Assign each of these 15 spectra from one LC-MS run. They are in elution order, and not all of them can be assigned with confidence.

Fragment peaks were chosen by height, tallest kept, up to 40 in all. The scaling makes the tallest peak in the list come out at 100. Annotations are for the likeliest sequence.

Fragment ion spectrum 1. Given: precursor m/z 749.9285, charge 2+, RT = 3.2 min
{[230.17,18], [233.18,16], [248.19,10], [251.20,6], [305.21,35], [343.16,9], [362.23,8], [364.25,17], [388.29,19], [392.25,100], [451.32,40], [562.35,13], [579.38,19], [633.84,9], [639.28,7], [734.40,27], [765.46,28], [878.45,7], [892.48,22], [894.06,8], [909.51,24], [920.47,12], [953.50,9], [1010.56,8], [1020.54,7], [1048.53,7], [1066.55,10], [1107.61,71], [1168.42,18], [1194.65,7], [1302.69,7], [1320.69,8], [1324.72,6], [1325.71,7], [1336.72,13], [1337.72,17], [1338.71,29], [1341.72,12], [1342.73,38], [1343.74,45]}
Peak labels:
| m/z | ion |
|---|---|
| 451.32 | y1 |
| 579.38 | y2 |
| 765.46 | y3 |
| 909.51 | y5 |
| 1010.56 | y6 |
| 1107.61 | y7 |
| 392.25 | b1 |
| 734.40 | b5 |
| 920.47 | b6 |
| 1048.53 | b7 |
| 892.48 | y5-NH3 |
| 364.25 | a1 |
| 562.35 | a3 |
| 1020.54 | a7 |
| 343.16 | internal PTGS |
| 305.21 | tag ion |
Peptide candidates:
- [TMTpro]-SPTGSWQK[TMTpro] (0.99)
Precursor mass error: -0.8 ppm | Cleavages seen: 6 of 7

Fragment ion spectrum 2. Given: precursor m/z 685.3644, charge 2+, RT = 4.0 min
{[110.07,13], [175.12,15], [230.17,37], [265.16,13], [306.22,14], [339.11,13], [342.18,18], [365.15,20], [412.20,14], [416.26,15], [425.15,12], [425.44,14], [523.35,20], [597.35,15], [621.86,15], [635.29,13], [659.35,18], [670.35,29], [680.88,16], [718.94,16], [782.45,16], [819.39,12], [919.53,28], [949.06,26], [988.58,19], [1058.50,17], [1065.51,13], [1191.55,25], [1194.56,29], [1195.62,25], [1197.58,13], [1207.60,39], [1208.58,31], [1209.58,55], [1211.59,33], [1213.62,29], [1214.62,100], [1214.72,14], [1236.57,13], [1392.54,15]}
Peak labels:
| m/z | ion |
|---|---|
| 175.12 | y1 |
| 659.35 | y7 |
| 819.39 | y8 |
| 1195.62 | b9 |
| 342.18 | y3-NH3 |
| 523.35 | a2 |
Peptide candidates:
- [TMTpro]-FVC[Carbamidomethyl]VGGSPSR (0.90)
Precursor mass error: -0.2 ppm | Cleavages seen: 3 of 9

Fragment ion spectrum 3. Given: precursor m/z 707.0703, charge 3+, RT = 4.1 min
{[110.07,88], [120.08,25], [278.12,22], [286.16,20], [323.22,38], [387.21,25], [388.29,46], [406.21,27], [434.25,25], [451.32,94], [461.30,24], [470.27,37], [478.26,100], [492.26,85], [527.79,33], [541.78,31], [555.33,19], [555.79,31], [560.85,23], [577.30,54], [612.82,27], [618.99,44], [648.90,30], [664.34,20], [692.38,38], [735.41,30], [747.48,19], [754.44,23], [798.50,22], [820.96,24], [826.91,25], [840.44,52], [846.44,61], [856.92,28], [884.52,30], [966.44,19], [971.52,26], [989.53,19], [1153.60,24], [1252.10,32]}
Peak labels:
| m/z | ion |
|---|---|
| 451.32 | y1 |
| 798.50 | y4 |
| 434.25 | b1 |
| 286.16 | b2 2+ |
| 846.44 | b4 |
| 492.26 | b5 2+ |
| 541.78 | b6 2+ |
| 1153.60 | b7 |
| 577.30 | b7 2+ |
| 612.82 | b8 2+ |
| 110.07 | imm H |
| 120.08 | imm F |
Peptide candidates:
- [TMTpro]-EHFQHVAAPYIAK[TMTpro] (0.99)
Precursor mass error: +0.9 ppm | Cleavages seen: 9 of 12

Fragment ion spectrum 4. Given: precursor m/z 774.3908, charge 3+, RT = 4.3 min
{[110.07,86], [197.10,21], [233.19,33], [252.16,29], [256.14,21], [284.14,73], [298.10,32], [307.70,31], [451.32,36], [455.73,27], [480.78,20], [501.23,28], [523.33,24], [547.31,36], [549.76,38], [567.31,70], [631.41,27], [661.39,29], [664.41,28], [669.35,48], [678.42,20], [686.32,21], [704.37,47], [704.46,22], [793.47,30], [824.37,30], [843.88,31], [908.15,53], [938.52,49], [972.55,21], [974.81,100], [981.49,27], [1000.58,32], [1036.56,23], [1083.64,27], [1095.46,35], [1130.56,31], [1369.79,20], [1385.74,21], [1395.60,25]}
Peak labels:
| m/z | ion |
|---|---|
| 451.32 | y1 |
| 938.52 | y6 |
| 567.31 | b2 |
| 704.37 | b3 |
| 501.23 | b5 2+ |
| 549.76 | b6 2+ |
| 110.07 | imm H |
Peptide candidates:
- [TMTpro]-FDHHC[Carbamidomethyl]PWVGNC[Carbamidomethyl]VGK[TMTpro] (0.90)
Precursor mass error: +0.7 ppm | Cleavages seen: 6 of 13

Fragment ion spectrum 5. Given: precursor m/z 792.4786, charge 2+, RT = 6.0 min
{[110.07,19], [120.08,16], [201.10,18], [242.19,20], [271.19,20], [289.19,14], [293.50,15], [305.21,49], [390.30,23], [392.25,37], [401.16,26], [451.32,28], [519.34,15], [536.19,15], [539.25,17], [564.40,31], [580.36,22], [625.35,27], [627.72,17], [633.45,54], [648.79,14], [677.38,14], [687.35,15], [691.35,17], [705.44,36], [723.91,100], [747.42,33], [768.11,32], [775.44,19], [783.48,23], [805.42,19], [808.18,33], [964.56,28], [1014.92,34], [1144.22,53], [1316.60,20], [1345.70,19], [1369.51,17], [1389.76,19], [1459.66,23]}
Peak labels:
| m/z | ion |
|---|---|
| 451.32 | y1 |
| 564.40 | y2 |
| 964.56 | y6 |
| 519.34 | b2 |
| 390.30 | a1 |
| 783.48 | prec-H2O 2+ |
| 305.21 | tag ion |
Peptide candidates:
- [TMTpro]-LTTPSTDLK[TMTpro] (0.90)
Precursor mass error: -0.0 ppm | Cleavages seen: 4 of 8

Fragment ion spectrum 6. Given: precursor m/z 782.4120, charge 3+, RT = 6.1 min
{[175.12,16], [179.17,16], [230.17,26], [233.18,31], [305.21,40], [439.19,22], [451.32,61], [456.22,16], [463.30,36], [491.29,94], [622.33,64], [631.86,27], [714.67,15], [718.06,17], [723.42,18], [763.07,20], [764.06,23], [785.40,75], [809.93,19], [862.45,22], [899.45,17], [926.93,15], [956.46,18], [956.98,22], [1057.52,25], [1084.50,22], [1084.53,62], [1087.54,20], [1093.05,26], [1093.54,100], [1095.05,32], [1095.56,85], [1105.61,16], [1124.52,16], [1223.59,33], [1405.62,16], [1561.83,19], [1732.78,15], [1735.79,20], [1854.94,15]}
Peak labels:
| m/z | ion |
|---|---|
| 451.32 | y1 |
| 1105.61 | y7 |
| 862.45 | y12 2+ |
| 1854.94 | y13 |
| 491.29 | b1 |
| 622.33 | b2 |
| 785.40 | b3 |
| 1084.50 | b6 |
| 1223.59 | b7-NH3 |
| 463.30 | a1 |
| 456.22 | internal PSDR |
| 305.21 | tag ion |
Peptide candidates:
- [TMTpro]-WMYPSDRPLQSNDK[TMTpro] (0.90)
Precursor mass error: +0.5 ppm | Cleavages seen: 6 of 13

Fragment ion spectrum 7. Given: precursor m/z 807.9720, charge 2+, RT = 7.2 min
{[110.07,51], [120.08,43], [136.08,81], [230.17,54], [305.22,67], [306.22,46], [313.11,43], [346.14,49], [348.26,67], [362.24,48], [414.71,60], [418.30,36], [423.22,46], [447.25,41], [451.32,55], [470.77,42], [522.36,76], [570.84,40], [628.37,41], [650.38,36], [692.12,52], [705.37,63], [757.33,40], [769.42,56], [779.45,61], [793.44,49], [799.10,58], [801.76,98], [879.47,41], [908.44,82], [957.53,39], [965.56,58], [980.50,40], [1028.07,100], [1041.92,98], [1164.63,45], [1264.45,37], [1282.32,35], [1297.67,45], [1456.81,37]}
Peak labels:
| m/z | ion |
|---|---|
| 451.32 | y1 |
| 522.36 | y2 |
| 965.56 | y6 |
| 650.38 | b3 |
| 879.47 | b5 |
| 980.50 | b6 |
| 1164.63 | b8 |
Peptide candidates:
- [TMTpro]-MTLNDTLAK[TMTpro] (0.98)
Precursor mass error: -0.8 ppm | Cleavages seen: 5 of 8

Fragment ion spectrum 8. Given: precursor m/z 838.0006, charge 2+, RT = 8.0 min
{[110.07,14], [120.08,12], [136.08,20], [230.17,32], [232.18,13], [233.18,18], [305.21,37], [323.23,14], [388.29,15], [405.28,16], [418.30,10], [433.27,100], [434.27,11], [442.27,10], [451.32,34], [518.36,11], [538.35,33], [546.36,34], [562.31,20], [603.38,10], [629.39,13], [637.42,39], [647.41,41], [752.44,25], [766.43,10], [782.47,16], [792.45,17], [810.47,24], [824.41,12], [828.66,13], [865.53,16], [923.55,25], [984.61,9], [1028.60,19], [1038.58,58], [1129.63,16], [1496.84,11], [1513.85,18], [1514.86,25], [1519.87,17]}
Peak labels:
| m/z | ion |
|---|---|
| 451.32 | y1 |
| 538.35 | y2 |
| 637.42 | y3 |
| 752.44 | y4 |
| 865.53 | y5 |
| 1028.60 | y6 |
| 1129.63 | y7 |
| 433.27 | b1 |
| 546.36 | b2 |
| 647.41 | b3 |
| 810.47 | b4 |
| 923.55 | b5 |
| 1038.58 | b6 |
| 629.39 | b3-H2O |
| 792.45 | b4-H2O |
| 405.28 | a1 |
| 518.36 | a2 |
| 782.47 | a4 |
| 136.08 | imm Y |
| 305.21 | tag ion |
Peptide candidates:
- [TMTpro]-QLTYLDVSK[TMTpro] (0.99)
Precursor mass error: +1.0 ppm | Cleavages seen: 8 of 8

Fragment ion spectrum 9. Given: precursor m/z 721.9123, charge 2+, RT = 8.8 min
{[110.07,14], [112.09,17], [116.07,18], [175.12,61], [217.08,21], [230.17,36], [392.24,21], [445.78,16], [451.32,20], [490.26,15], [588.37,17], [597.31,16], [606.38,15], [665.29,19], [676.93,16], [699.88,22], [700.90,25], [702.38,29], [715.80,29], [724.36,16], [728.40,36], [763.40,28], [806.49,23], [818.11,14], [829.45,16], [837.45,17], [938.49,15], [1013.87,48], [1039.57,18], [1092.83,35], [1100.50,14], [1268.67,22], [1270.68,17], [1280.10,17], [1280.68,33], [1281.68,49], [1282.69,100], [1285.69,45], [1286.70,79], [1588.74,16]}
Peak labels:
| m/z | ion |
|---|---|
| 175.12 | y1 |
| 490.26 | y4 |
| 724.36 | y6 |
| 837.45 | y7 |
| 938.49 | y8 |
| 392.24 | b1 |
| 606.38 | b3 |
| 806.49 | b5 |
| 588.37 | b3-H2O |
| 112.09 | imm R-NH3 |
Peptide candidates:
- [TMTpro]-SLTLSFVSER (0.99)
Precursor mass error: -0.1 ppm | Cleavages seen: 7 of 9

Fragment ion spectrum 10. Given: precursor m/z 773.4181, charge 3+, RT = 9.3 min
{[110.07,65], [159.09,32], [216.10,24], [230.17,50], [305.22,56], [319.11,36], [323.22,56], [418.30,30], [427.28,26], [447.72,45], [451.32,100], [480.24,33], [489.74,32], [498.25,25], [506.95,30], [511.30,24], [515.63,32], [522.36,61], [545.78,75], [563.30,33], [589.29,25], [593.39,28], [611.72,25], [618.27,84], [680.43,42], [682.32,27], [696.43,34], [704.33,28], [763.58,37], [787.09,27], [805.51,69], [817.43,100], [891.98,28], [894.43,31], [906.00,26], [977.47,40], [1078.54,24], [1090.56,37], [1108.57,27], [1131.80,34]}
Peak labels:
| m/z | ion |
|---|---|
| 451.32 | y1 |
| 522.36 | y2 |
| 593.39 | y3 |
| 680.43 | y4 |
| 894.43 | b7 |
| 1108.57 | b9 |
| 977.47 | b8-H2O |
| 1090.56 | b9-H2O |
| 319.11 | internal C[Carbamidomethyl]SA |
| 305.22 | tag ion |
Peptide candidates:
- [TMTpro]-ADM[Oxidation]GGAATIC[Carbamidomethyl]SAIVSAAK[TMTpro] (0.90)
Precursor mass error: +2.5 ppm | Cleavages seen: 6 of 17

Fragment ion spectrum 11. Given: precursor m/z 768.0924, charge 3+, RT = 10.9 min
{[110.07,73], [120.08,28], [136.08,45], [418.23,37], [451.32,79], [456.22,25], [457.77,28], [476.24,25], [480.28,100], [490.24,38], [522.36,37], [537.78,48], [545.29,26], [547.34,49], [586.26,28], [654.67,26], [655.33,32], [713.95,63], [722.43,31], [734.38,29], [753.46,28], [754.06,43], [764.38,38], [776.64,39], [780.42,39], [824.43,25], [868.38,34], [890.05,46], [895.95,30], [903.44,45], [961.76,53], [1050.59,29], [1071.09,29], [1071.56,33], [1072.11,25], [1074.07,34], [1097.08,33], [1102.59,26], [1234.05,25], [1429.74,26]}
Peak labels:
| m/z | ion |
|---|---|
| 903.44 | y7 |
| 480.28 | b6 2+ |
Peptide candidates:
- [TMTpro]-RGELAQLVIDLNNQMQR (0.60)

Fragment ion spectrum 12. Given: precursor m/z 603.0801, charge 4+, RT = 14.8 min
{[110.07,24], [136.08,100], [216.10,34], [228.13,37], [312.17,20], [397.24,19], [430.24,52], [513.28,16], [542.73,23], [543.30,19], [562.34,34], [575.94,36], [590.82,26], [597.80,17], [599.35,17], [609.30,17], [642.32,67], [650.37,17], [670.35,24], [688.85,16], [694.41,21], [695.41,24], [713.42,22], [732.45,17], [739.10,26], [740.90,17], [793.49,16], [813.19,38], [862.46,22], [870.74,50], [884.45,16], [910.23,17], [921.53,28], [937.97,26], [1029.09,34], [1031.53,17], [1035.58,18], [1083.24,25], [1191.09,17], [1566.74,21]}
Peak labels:
| m/z | ion |
|---|---|
| 430.24 | y4 |
| 642.32 | y6 |
| 884.45 | y8 |
| 694.41 | b3 |
| 921.53 | b5 |
| 312.17 | y3-NH3 |
| 216.10 | internal TGG |
| 228.13 | internal GGL |
| 136.08 | imm Y |
Peptide candidates:
- [TMTpro]-FLEVQYLTGGLIEPDTPGR (0.90)
Precursor mass error: +0.0 ppm | Cleavages seen: 5 of 18

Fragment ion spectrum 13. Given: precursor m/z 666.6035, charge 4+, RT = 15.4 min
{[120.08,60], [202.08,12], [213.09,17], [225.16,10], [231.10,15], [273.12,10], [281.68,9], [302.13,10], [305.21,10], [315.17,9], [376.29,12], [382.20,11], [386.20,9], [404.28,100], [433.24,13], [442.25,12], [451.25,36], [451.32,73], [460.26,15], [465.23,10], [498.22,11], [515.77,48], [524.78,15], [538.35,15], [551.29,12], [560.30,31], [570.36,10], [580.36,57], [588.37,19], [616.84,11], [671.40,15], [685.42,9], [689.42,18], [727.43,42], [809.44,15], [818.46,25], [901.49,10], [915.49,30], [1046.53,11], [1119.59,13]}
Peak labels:
| m/z | ion |
|---|---|
| 451.32 | y1 |
| 580.36 | y2 |
| 727.43 | y3 |
| 915.49 | y5 |
| 1046.53 | y6 |
| 404.28 | b1 |
| 588.37 | b3 |
| 689.42 | b4 |
| 818.46 | b5 |
| 1119.59 | b8 |
| 281.68 | y2-H2O 2+ |
| 570.36 | b3-H2O |
| 671.40 | b4-H2O |
| 901.49 | b6-H2O |
| 376.29 | a1 |
| 202.08 | internal SN |
| 213.09 | internal TE-H2O |
| 231.10 | internal TE |
| 273.12 | internal ASN |
| 302.13 | internal TEA |
| 315.17 | internal SNL |
| 386.20 | internal LASN |
| 120.08 | imm F |
| 305.21 | tag ion |
Peptide candidates:
- [TMTpro]-VPSTETEALASNLMGMFEK[TMTpro] (0.99)
Precursor mass error: +0.2 ppm | Cleavages seen: 10 of 18

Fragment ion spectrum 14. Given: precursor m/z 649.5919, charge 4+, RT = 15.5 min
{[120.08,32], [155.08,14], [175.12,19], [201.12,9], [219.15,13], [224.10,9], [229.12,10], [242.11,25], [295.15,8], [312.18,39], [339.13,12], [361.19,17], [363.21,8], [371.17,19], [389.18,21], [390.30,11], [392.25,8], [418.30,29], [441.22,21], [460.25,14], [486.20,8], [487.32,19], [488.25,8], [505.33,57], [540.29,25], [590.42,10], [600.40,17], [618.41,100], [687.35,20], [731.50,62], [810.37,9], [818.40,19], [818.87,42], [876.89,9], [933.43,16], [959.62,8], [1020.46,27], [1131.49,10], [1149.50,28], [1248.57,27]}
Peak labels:
| m/z | ion |
|---|---|
| 175.12 | y1 |
| 312.18 | y2 |
| 441.22 | y3 |
| 540.29 | y4 |
| 687.35 | y5 |
| 818.40 | y6 |
| 933.43 | y7 |
| 1020.46 | y8 |
| 1149.50 | y9 |
| 1248.57 | y10 |
| 818.87 | y14 2+ |
| 418.30 | b1 |
| 505.33 | b2 |
| 618.41 | b3 |
| 731.50 | b4 |
| 295.15 | y2-NH3 |
| 1131.49 | y9-H2O |
| 810.37 | y14-NH3 2+ |
| 487.32 | b2-H2O |
| 600.40 | b3-H2O |
| 390.30 | a1 |
| 590.42 | a3 |
| 155.08 | internal PG |
| 201.12 | internal SL |
| 224.10 | internal PGS-H2O |
| 229.12 | internal LD |
| 242.11 | internal PGS |
| 389.18 | internal PGSF |
| 488.25 | internal PGSFV |
| 120.08 | imm F |
Peptide candidates:
- [TMTpro]-ISLLLDPGSFVESDMFVEHR (0.99)
Precursor mass error: +0.4 ppm | Cleavages seen: 15 of 19

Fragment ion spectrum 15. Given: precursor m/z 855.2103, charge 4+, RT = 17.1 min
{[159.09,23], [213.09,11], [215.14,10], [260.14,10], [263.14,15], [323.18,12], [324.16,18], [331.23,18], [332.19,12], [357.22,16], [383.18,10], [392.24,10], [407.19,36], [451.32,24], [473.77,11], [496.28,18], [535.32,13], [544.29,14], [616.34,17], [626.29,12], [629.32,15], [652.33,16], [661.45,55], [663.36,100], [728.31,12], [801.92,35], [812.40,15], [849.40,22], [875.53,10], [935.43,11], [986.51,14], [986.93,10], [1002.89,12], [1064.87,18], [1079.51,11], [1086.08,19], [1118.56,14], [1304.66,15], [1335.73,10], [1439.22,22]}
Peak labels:
| m/z | ion |
|---|---|
| 451.32 | y1 |
| 661.45 | y3 |
| 331.23 | y3 2+ |
| 1335.73 | y9 |
| 663.36 | b3 |
| 986.51 | b6 |
| 616.34 | y8-NH3 2+ |
| 652.33 | internal PPETVQ |
| 159.09 | imm W |
Peptide candidates:
- [TMTpro]-ETQPPETVQNWIELLSGETWNPLK[TMTpro] (0.60)

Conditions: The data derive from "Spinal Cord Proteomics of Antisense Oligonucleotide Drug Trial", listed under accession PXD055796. The specimen is from Homo sapiens. Post-mortem spinal cord tissue from C9orf72 ALS patients treated with the antisense oligonucleotide BIIB078, untreated C9orf72 ALS cases and controls was profiled by global proteomics to assess target engagement and proteome changes. Samples were TMT-multiplexed in two batches, each fractionated offline by high-pH reversed-phase chromatography. Digestion of the proteins employed trypsin. Peptides were fragmented with HCD and the spectra were recorded on Orbitrap Astral.